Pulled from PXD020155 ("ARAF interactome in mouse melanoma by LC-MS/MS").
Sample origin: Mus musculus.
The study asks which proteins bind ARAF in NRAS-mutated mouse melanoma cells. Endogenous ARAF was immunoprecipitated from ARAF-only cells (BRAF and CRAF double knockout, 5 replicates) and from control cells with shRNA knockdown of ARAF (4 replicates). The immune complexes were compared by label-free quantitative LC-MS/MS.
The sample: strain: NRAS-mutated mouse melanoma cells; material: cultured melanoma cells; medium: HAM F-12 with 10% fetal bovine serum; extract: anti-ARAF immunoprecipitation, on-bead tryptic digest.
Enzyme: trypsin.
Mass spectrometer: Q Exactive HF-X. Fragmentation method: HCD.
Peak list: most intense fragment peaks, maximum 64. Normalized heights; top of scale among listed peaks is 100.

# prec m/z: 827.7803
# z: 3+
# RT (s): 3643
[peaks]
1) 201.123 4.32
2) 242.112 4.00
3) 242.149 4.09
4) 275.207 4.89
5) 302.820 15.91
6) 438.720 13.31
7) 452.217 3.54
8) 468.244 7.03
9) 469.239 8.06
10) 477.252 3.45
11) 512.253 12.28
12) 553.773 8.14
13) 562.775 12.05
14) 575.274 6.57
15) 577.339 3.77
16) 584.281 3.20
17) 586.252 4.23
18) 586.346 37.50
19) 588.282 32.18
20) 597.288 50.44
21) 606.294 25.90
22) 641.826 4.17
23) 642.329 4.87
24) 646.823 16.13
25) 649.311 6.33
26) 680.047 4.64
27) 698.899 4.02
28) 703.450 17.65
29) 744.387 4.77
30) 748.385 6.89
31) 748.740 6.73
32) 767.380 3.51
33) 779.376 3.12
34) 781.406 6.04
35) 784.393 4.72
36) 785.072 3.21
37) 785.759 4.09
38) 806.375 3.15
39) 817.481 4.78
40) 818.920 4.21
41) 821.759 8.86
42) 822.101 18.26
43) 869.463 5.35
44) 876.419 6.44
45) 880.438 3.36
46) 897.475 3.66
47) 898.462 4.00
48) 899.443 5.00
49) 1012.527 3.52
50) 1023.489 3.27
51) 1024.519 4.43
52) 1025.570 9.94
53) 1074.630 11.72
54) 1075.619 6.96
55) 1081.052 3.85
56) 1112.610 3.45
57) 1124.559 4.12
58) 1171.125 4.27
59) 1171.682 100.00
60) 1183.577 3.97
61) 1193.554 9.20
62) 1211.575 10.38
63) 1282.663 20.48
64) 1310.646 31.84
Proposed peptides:
- [+42.0106]-SEPHRVQFTSVPGSLNPAFLKK, 99%
Modifications: acetylation on the N-terminus
Elemental formula: C113H177N31O32
Calculated monoisotopic mass: 2480.3176 Da
Precursor error: +0.6 ppm
Matched intensity: 65%
Bonds covered: 10 of 21
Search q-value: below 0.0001
Source protein: Ubinuclein-1 (Ubn1, Q4G0F8)
Species: Mus musculus
Observed mass: 2480.319 Da
Annotated peaks:
int(SL)	201.123
int(PGS)	242.112
y2+	275.207
b7++	438.720
int(PGSLN)	469.239
b8++	512.253
b9-H2O++	553.773
b9++	562.775
y11-H2O++	577.339
y11++	586.346
b10-H2O++	597.288
b10++	606.294
b11-H2O++	646.823
b5+	649.311
y6+	703.450
b14-H2O++	767.380
y7+	817.481
precursor-NH3+++	822.101
b7+	876.419
b8+	1023.489
y10+	1074.630
b9+	1124.559
y11+	1171.682
a10+	1183.577
b10-H2O+	1193.554
b10+	1211.575
b11+	1310.646